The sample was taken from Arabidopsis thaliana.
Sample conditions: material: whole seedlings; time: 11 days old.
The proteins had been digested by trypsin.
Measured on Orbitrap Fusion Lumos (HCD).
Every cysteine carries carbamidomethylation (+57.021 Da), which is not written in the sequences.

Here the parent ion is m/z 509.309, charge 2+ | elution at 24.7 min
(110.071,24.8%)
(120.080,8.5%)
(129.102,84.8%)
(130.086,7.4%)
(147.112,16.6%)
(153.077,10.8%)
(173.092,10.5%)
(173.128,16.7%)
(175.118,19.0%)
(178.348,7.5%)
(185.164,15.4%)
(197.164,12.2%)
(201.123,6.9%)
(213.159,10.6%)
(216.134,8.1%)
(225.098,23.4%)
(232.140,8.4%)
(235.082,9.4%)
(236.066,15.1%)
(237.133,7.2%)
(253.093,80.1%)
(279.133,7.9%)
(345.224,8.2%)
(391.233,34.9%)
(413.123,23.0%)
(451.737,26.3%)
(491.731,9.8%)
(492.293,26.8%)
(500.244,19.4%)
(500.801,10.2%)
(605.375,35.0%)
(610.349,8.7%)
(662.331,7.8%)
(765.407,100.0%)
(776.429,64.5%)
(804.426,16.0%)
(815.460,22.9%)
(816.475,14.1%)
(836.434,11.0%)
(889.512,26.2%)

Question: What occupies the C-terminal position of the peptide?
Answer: Lysine (K).

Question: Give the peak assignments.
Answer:
ion	m/z
y1	147.11
y3	391.23
y7	776.43
y8	889.51
y1-H2O	129.10
y1-NH3	130.09
b6-NH3	610.35
precursor-NH3++	500.80
immonium F	120.08

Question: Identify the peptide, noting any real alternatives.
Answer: KISANLPFK (99%)
Apparently also in the isolation window: DHCIFLGR [z=2] - y1 175.12, y2 232.14, b2 253.09, y3 345.22, b3 413.12, y4 492.29, y5 605.38, y6 765.41